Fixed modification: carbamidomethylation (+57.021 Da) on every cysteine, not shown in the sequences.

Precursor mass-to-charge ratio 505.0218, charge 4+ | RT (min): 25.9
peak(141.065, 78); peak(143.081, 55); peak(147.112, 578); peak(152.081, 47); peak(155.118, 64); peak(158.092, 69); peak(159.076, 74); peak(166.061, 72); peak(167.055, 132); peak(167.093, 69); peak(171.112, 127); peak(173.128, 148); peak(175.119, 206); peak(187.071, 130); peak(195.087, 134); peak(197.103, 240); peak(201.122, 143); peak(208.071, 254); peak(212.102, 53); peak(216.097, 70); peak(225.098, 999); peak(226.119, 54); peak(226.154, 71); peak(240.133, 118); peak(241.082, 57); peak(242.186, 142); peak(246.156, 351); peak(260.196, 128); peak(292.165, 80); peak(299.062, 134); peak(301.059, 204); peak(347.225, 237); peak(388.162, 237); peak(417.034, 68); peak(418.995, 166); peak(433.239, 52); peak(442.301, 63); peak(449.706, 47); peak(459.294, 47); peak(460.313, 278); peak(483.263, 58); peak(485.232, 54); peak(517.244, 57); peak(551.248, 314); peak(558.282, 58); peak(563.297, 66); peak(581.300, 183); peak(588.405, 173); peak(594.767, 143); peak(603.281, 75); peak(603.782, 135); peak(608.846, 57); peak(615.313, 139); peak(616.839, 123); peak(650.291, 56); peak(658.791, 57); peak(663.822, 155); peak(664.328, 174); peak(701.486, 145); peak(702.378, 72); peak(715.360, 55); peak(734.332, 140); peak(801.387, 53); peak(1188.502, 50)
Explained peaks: 147.112 is y1; 260.196 is y2; 347.225 is y3; 460.313 is y4; 588.405 is y5; 701.486 is y6; 608.846 is y11²⁺; 483.263 is y17⁴⁺; 225.098 is b2; 388.162 is b3; 801.387 is b7; 551.248 is b10²⁺; 594.767 is b11²⁺; 658.791 is b12²⁺; 242.186 is y2-H2O; 442.301 is y4-H2O; 449.706 is b8-NH3²⁺; 650.291 is b12-NH3²⁺; 197.103 is a2; 159.076 is int. GE-CO; 173.128 is int. LS-CO; 187.071 is int. GE; 201.122 is int. LS; 216.097 is int. SQ; 292.165 is int. YK
Proposed peptide: SHYKVGENADSQIKLSIK (99%)
Modifications: none
Stretches of unproven order: K4-E7, N8-D10

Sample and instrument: organism=Homo sapiens. Experimental condition: clinical group: rheumatoid arthritis; material: CD14+ monocytes; method: LC-MS/MS Q Exactive. Enzyme used for proteolysis: trypsin. The data were collected using HCD fragmentation.